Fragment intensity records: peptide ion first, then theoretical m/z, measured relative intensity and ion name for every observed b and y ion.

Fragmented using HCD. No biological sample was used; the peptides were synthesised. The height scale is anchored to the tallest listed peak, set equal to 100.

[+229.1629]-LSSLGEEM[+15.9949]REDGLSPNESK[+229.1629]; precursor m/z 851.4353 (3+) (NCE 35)
343.254  62 "b1+"
376.276  67 "y1+"
402.227  19 "y5++"
430.286  29 "b2+"
445.743  10 "y6++"
463.308  62 "y2+"
517.318  33 "b3+"
592.350  24 "y3+"
630.402  24 "b4+"
687.424  29 "b5+"
706.393  24 "y4+"
730.881  14 "y11++"
746.861  19 "b11++"
803.446  100 "y5+"
816.466  57 "b6+"
890.478  48 "y6+"
945.509  52 "b7+"
1003.562  10 "y7+"
1060.584  90 "y8+"
1175.611  14 "y9+"
1304.653  10 "y10+"

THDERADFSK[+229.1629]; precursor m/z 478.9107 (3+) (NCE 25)
239.114  27 "b2+"
320.146  1 "b5++"
354.141  5 "b3+"
376.276  8 "y1+"
413.178  18 "b7++"
463.308  8 "y2+"
476.774  2 "y6++"
486.712  4 "b8++"
530.228  2 "b9++"
541.296  24 "y7++"
598.809  100 "y8++"
610.376  13 "y3+"
639.284  1 "b5+"
667.339  4 "y9++"

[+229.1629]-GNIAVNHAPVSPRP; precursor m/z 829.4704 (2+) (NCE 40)
272.172  17 "y2+"
287.192  30 "b1+"
369.224  17 "y3+"
401.235  86 "b2+"
456.257  20 "y4+"
468.267  33 "b7++"
503.785  18 "b8++"
514.319  53 "b3+"
555.325  21 "y5+"
585.356  100 "b4+"
652.378  55 "y6+"
684.424  62 "b5+"
723.415  37 "y7+"
798.467  97 "b6+"
860.474  21 "y8+"
935.526  54 "b7+"
974.517  30 "y9+"
1006.563  30 "b8+"
1073.585  30 "y10+"
1144.622  43 "y11+"

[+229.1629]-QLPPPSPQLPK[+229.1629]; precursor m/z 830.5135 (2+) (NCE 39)
358.229  100 "b1+"
376.276  9 "y1+"
406.266  4 "y5++"
471.313  42 "b2+"
473.328  71 "y2+"
498.308  1 "y7++"
546.834  22 "y8++"
568.366  6 "b3+"
586.413  10 "y3+"
595.361  5 "y9++"
714.471  1 "y4+"
811.524  16 "y5+"
849.503  2 "b6+"
898.556  3 "y6+"
995.609  6 "y7+"
1092.661  9 "y8+"
1189.714  5 "y9+"

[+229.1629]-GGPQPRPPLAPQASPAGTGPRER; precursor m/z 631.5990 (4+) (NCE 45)
175.119  21 "y1+"
287.192  5 "b1+"
304.162  4 "y2+"
307.672  3 "y5++"
344.213  19 "b2+"
358.196  2 "y6++"
386.707  3 "y7++"
411.743  19 "b6++"
422.225  1 "y8++"
441.266  2 "b3+"
460.263  5 "y3+"
470.752  15 "y9++"
508.796  2 "b8++"
514.268  7 "y10++"
549.786  3 "y11++"
565.338  40 "b9++"
569.324  34 "b4+"
600.856  100 "b10++"
613.815  3 "y12++"
614.337  5 "y5+"
649.383  4 "b11++"
662.342  14 "y13++"
666.377  3 "b5+"
697.860  4 "y14++"
713.412  26 "b12++"
715.385  1 "y6+"
748.930  6 "b13++"
754.402  3 "y15++"
772.406  5 "y7+"
783.759  1 "b22+++"
792.446  4 "b14++"
802.929  5 "y16++"
822.478  4 "b6+"
843.443  5 "y8+"
851.455  6 "y17++"
876.491  1 "b16++"
940.496  11 "y9+"
955.526  1 "b18++"
1016.584  4 "b8+"
1027.528  5 "y10+"
1098.565  4 "y11+"
1129.668  2 "b9+"
1200.705  5 "b10+"
1226.624  1 "y12+"
1323.676  2 "y13+"

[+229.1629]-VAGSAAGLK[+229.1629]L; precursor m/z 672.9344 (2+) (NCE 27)
329.239  86 "b1+"
400.276  48 "b2+"
457.297  17 "b3+"
489.360  20 "y2+"
544.329  15 "b4+"
607.387  100 "b9++"
615.366  20 "b5+"
659.465  38 "y4+"
686.403  40 "b6+"
730.502  29 "y5+"
743.425  13 "b7+"
801.540  11 "y6+"
856.509  15 "b8+"
888.572  9 "y7+"
945.593  28 "y8+"
1016.630  65 "y9+"